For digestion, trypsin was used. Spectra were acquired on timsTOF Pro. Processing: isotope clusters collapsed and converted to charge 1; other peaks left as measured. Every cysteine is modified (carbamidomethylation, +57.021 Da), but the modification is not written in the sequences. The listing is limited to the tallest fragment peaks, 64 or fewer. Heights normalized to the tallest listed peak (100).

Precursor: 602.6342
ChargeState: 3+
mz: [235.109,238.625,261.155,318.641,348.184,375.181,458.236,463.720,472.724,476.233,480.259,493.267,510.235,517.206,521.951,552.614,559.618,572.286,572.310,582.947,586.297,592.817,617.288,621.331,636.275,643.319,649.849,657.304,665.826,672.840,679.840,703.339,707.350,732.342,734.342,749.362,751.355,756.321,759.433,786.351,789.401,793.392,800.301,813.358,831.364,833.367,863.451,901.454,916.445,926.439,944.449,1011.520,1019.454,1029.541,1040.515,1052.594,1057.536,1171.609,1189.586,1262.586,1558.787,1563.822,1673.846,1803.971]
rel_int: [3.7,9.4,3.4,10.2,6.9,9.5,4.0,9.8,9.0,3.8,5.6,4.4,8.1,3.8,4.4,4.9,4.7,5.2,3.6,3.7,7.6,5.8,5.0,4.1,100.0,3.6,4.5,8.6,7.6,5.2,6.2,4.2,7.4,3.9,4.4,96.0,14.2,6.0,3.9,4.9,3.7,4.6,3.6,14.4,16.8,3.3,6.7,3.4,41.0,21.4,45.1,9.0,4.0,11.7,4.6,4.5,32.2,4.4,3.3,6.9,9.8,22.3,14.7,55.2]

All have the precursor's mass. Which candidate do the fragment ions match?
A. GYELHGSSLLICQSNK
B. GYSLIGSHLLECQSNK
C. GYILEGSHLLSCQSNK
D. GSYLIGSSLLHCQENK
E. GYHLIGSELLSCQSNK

Final answer: A, GYELHGSSLLICQSNK.

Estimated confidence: near certain
Ions assigned:
- y4++, 238.63
- y2+, 261.16
- y5++, 318.64
- y3+, 348.18
- y6++, 375.18
- y4-H2O+, 458.24
- b9-H2O++, 463.72
- b9++, 472.72
- y5+, 636.28
- b6+, 657.30
- b12++, 665.83
- y6-NH3+, 732.34
- y6+, 749.36
- y14++, 793.39
- b8-H2O+, 813.36
- b8+, 831.36
- a9+, 916.45
- b9-H2O+, 926.44
- b9+, 944.45
- a10+, 1029.54
- b10+, 1057.54
- y11-NH3+, 1189.59